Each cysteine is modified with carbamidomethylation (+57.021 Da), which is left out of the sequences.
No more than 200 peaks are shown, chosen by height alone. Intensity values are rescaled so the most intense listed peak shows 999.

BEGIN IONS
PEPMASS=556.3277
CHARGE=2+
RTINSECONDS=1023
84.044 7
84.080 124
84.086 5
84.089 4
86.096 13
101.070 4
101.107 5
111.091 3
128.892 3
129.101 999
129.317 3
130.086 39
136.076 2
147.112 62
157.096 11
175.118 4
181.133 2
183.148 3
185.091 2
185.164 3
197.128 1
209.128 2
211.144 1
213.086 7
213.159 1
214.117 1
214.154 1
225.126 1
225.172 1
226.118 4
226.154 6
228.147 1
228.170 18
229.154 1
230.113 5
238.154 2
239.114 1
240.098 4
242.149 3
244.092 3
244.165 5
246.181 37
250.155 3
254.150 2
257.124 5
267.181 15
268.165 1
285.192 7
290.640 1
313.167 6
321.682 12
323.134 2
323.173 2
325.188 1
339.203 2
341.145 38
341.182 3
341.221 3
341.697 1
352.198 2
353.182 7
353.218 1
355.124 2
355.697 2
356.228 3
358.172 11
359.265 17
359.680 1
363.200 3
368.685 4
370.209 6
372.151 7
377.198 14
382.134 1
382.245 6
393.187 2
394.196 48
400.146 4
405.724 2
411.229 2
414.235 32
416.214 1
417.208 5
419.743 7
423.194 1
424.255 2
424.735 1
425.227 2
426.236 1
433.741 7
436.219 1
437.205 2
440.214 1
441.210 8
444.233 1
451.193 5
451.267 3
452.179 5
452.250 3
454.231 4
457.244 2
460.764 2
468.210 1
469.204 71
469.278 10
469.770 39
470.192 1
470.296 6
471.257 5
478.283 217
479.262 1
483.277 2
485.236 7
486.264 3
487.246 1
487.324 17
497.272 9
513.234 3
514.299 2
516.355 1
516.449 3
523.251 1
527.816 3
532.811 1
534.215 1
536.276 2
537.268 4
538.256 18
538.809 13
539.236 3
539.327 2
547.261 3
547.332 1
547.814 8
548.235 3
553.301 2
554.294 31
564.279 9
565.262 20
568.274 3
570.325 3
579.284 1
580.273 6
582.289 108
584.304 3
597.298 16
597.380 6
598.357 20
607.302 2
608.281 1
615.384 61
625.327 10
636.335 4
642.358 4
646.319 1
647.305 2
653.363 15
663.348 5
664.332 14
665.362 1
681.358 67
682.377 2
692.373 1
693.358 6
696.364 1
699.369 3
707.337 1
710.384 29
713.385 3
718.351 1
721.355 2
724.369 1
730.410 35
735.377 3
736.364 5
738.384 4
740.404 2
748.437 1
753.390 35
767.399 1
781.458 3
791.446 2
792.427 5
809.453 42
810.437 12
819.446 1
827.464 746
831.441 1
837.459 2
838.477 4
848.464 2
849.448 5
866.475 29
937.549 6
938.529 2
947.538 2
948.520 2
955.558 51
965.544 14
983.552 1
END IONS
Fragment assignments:
mz,ion
147.112,y1 +K
246.181,y2 +V
359.265,y3 +L
487.324,y4 +Q
615.384,y5 +Q
730.410,y6 +D
827.464,y7 +P
414.235,y7²⁺
955.558,y8 +K
478.283,y8²⁺
527.816,y9²⁺ +V
157.096,b2 +GV
285.192,b3 +K
382.245,b4 +P
497.272,b5 +D
625.327,b6 +Q
313.167,b6²⁺
753.390,b7 +Q
377.198,b7²⁺
866.475,b8 +L
433.741,b8²⁺
965.544,b9 +V
483.277,b9²⁺
130.086,y1-NH3
228.170,y2-H2O
229.154,y2-NH3
470.296,y4-NH3
598.357,y5-NH3
713.385,y6-NH3
809.453,y7-H2O
810.437,y7-NH3
405.724,y7-NH3²⁺
937.549,y8-H2O
938.529,y8-NH3
469.278,y8-H2O²⁺
469.770,y8-NH3²⁺
267.181,b3-H2O
268.165,b3-NH3
479.262,b5-H2O
735.377,b7-H2O
736.364,b7-NH3
368.685,b7-NH3²⁺
848.464,b8-H2O
849.448,b8-NH3
424.735,b8-H2O²⁺
425.227,b8-NH3²⁺
947.538,b9-H2O
948.520,b9-NH3
129.101,a2
838.477,a8
547.814,parent-NH3²⁺
185.091,internal PD-CO
185.164,internal LV-CO
213.086,internal PD
213.159,internal LV
214.154,internal QL-CO
226.154,internal KP
242.149,internal QL
244.092,internal DQ
257.124,internal QQ
341.145,internal PDQ
341.182,internal KPD
341.221,internal QLV
370.209,internal QQL
372.151,internal DQQ
469.204,internal PDQQ
485.236,internal DQQL
582.289,internal PDQQL
681.358,internal PDQQLV
84.044,Q-NH3 immonium
84.080,K-NH3 immonium
86.096,L/I immonium
101.070,Q immonium
101.107,K immonium
Interpretation: GVKPDQQLVK [confident]
Error: +1.0 ppm
Cleavages seen: 9 of 9

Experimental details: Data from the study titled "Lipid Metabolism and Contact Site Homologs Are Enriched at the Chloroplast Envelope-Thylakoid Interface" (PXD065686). Species of origin: Lathyrus oleraceus. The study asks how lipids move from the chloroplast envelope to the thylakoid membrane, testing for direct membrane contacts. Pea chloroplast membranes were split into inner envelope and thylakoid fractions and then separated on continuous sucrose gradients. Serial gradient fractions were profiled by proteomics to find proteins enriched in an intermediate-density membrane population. The digesting enzyme was trypsin. The instrument in this experiment was Orbitrap Eclipse.